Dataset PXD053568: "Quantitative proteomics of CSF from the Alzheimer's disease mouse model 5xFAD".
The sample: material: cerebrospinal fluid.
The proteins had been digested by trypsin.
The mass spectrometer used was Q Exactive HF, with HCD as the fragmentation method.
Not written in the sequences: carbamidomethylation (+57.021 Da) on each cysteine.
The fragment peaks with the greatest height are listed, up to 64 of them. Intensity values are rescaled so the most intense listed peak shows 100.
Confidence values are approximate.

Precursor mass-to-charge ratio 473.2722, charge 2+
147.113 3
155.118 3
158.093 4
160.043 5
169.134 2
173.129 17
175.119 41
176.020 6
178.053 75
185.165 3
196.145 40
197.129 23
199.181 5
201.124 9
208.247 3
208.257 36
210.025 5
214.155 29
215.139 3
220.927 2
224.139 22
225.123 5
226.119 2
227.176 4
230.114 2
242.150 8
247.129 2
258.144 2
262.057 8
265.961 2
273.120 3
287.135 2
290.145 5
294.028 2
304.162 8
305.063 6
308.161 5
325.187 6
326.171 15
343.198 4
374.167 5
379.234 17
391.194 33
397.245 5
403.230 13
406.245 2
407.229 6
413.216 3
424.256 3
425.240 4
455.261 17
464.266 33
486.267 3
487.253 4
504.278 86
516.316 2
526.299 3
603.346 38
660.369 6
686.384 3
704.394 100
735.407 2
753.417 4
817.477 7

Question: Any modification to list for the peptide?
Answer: No.

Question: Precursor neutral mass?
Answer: From (m/z − 1.00728) × 2 we get 944.530 Da.

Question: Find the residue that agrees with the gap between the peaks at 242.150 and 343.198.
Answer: The difference is 101.048, which corresponds to threonine (T), residue mass 101.048.

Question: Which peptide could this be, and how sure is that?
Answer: QLTVLTDR (confidence 99%)

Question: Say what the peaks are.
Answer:
175.119	y1
290.145	y2
391.194	y3
504.278	y4
603.346	y5
704.394	y6
817.477	y7
242.150	b2
343.198	b3
158.093	y1-17
273.120	y2-17
374.167	y3-17
486.267	y4-18
487.253	y4-17
686.384	y6-18
224.139	b2-18
225.123	b2-17
325.187	b3-18
326.171	b3-17
424.256	b4-18
425.240	b4-17
753.417	b7-18
214.155	a2
464.266	parent-18^2
173.129	TV-28 internal
197.129	LT-18 internal
201.124	TV internal
215.139	LT internal

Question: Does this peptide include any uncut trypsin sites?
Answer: None were missed.